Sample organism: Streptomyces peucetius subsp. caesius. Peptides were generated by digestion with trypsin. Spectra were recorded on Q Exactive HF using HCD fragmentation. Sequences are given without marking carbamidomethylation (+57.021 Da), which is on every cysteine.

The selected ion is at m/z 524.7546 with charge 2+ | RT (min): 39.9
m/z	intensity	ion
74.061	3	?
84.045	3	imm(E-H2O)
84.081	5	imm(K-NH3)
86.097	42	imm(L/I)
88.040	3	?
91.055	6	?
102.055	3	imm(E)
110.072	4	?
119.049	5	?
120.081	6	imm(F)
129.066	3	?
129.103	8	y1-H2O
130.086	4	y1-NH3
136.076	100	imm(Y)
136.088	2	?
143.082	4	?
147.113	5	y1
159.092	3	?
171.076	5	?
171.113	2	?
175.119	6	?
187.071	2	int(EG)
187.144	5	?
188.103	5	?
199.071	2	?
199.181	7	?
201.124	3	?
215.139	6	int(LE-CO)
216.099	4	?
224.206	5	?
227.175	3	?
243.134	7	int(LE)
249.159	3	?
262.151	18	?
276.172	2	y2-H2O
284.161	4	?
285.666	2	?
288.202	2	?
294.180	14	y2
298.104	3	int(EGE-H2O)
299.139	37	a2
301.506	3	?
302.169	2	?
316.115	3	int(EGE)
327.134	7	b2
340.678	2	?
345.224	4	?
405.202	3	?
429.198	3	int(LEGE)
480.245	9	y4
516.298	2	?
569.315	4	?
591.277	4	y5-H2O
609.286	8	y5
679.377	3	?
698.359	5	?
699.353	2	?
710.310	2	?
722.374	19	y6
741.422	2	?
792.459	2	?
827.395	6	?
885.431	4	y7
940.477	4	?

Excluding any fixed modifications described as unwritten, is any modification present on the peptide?
No modifications to list.

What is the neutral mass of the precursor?
In daltons, 1047.495, from (m/z − 1.00728) × 2.

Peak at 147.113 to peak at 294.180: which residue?
The peaks are 147.067 apart, matching phenylalanine (F) with residue mass 147.068.

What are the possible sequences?
YYLEGEFK
Match probability: 99%